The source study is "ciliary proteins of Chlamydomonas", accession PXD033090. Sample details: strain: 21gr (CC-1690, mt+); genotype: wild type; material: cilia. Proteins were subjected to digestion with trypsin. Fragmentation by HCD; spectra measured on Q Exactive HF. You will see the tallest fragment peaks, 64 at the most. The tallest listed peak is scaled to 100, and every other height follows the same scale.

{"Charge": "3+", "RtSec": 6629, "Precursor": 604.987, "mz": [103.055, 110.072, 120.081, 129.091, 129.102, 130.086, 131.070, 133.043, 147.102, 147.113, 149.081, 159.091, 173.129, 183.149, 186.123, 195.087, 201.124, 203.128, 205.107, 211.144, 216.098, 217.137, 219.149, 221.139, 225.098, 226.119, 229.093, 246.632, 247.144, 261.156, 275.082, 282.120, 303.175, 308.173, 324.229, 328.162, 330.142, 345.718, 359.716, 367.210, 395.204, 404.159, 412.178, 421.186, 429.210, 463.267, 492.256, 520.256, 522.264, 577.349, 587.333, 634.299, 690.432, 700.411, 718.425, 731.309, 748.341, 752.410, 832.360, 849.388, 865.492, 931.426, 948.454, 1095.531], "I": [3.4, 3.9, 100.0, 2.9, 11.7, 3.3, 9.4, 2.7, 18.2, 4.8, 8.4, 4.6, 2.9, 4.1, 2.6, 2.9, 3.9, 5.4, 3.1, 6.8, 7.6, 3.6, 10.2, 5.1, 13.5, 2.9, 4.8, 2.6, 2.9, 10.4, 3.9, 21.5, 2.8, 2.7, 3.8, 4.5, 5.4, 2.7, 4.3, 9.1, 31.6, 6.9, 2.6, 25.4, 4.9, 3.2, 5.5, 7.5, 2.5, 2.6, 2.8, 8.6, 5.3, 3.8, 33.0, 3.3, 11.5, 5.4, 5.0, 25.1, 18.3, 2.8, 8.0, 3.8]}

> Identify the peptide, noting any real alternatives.
SHGIPLLFVTNNVC[Carbamidomethyl]NK
Chance of being right: 99%

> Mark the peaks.
imm(F) 120.081
b7 718.425
b4 395.204
y3 421.186
y7 849.388
b3 282.120
b8 865.492
b2 225.098
y1-H2O 129.102
y6 748.341
y2 261.156
int. FV-CO 219.149
a4 367.210
y5 634.299
y8 948.454
int. TN 216.098
y4 520.256
y3-NH3 404.159
int. IP 211.144
b5 492.256
int. TNN 330.142
a7 690.432
y7-NH3 832.360
int. VTNN 429.210
y1 147.113
int. NN 229.093
int. NNV 328.162
b7²⁺ 359.716
int. IP-CO 183.149
int. VT 201.124
int. C[Carbamidomethyl]N 275.082
imm(H) 110.072
b7-H2O 700.411
int. IPL 324.229
y9 1095.531
y1-NH3 130.086
y6-NH3 731.309
int. HG 195.087
int. FV 247.144
int. VT-CO 173.129
b6-H2O 587.333
b6²⁺ 303.175
y8-NH3 931.426
imm(C(cam)) 133.043
int. HGI 308.173
b5²⁺ 246.632

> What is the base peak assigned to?
The peak at m/z 120.081 is assigned to imm(F), which represents the immonium ion of phenylalanine.

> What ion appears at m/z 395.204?
m/z 395.204: b4, the first 4 residues (SHGI), charge 1+.